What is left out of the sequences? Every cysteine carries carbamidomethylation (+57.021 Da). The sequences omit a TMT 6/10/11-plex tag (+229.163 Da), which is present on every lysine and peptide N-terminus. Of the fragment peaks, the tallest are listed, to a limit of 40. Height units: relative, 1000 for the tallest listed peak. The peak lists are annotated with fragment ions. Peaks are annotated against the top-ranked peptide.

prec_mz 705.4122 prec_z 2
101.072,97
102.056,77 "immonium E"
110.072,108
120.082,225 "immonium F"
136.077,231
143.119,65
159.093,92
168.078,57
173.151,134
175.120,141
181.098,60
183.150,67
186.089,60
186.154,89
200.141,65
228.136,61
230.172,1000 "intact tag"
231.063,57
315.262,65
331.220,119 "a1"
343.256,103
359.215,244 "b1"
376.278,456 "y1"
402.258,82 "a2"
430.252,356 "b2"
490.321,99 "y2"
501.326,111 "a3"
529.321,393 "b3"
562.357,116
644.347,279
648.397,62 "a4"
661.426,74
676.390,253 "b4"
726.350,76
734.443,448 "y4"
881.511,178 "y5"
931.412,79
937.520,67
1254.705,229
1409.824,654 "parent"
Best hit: EAVFPFNK (99%)
Mods: only the fixed ones
Molecular formula: C62[13C]8H106N12[15N]2O16
Error: -1.5 ppm
Bonds covered: 6 of 7
Protein match: Carbamoyl phosphate synthase large chain (carB2, Q0K8Y0)
Order taken from the database: P5-F6

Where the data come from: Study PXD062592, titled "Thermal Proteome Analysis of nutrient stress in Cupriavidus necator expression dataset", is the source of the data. The sample originates from Cupriavidus necator H16. Sample conditions: strain: H16; material: cells. Peptides were generated by digestion with trypsin. Instrument used: Q Exactive. The peak lists were processed by MaxQuant, which moves fragments of known charge to their 1+ m/z.